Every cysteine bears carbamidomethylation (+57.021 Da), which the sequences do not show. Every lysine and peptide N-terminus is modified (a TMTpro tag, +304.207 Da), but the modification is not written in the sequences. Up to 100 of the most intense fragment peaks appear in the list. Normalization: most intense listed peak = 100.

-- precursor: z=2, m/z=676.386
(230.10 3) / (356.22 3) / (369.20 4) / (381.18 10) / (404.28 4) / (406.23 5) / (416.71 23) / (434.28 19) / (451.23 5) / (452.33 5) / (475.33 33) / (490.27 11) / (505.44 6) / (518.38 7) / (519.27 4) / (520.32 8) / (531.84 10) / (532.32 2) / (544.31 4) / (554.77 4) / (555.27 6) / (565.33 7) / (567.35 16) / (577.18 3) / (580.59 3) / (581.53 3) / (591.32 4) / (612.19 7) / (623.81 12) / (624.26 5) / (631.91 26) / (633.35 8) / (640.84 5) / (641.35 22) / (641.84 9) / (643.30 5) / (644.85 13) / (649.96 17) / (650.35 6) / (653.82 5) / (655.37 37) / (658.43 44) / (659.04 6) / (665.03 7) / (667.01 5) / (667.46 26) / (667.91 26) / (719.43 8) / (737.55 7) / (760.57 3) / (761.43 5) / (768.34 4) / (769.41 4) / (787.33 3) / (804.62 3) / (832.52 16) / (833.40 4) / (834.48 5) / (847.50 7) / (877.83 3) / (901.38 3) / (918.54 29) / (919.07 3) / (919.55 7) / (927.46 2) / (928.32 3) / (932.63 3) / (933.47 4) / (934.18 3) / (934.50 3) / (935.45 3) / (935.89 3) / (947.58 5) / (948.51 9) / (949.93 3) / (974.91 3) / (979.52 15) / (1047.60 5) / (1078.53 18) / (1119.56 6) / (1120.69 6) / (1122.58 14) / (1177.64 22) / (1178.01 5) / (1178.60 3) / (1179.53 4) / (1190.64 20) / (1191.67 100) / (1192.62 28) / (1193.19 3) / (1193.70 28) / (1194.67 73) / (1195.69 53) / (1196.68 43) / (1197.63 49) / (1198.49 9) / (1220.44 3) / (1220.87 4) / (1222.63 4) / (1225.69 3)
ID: EAQQAFVVR (prob. 0.90)
Mods: only the fixed ones | Elemental formula: C54[13C]7H99N15[15N]2O17 | Monoisotopic mass: 1350.7580 Da | Bonds covered: 8 of 8 | Source protein: Novel STAND NTPase 1 domain-containing protein (KY5_6430, A0A291QIR0) | Precursor neutral mass: 1350.757 Da
Explained peaks:
mz,ion
918.54,y8
667.46,prec-18^2
1177.64,b8
434.28,b1
1078.53,b7
832.52,b5
979.52,b6
520.32,y4
633.35,b3
719.43,y6
847.50,y7
505.44,b2
406.23,a1
761.43,b4
591.32,y5
833.40,b5+i
356.22,y3-17

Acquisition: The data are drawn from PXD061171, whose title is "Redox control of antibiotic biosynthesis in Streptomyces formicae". Organism of origin: Streptomyces formicae. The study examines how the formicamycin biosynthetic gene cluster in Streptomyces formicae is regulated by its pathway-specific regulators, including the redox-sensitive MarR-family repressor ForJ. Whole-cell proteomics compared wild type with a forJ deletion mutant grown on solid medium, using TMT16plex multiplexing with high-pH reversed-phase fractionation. Digest: trypsin. How were the spectra acquired? On Orbitrap Eclipse, using CID. The fragment scans are low resolution (about ±0.5 m/z).